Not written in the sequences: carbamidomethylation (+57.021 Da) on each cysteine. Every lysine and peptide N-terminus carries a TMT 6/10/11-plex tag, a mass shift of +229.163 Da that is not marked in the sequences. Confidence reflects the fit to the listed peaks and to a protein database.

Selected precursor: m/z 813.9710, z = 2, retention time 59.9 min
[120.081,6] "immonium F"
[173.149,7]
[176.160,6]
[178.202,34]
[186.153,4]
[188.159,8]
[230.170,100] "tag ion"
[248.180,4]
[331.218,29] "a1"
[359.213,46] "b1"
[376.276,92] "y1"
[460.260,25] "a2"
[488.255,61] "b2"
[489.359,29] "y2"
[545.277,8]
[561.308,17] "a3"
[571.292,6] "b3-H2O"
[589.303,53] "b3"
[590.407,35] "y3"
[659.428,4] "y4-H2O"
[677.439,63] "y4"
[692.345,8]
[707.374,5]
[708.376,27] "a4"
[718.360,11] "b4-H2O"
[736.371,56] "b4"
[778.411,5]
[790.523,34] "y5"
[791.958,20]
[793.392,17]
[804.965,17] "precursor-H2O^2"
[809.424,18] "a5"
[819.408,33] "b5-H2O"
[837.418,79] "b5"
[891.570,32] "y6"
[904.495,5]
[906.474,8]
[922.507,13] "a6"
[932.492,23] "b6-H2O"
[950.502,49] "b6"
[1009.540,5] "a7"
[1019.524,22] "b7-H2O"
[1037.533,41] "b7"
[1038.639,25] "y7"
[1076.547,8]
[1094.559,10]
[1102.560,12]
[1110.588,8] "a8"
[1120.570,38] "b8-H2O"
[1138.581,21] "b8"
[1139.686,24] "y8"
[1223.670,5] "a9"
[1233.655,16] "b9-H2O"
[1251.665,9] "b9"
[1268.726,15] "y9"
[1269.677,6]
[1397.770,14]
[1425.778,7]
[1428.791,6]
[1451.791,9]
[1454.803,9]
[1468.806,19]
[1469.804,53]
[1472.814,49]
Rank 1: EETFTLSTIK - 0.99
Modified residues: only the fixed ones
Chemical formula: C68[13C]8H125N13[15N]2O23
Mass error: -0.5 ppm
Matched intensity: 78%
Backbone bonds with an ion: 9 of 9
Observed mass: 1625.927 Da
Order taken from the database: none

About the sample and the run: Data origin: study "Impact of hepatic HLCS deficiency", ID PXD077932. The sample comes from Mus musculus. Sample details: run type: fraction series; material: liver; genotype: Hlcs floxed; time: 24 h fasted; tmt mix: eGFP-injected control and iCre-injected Hlcs liver knockout; fraction: 4. For digestion, trypsin was used. Peptides were fragmented with HCD and the spectra were recorded on Orbitrap Fusion Lumos.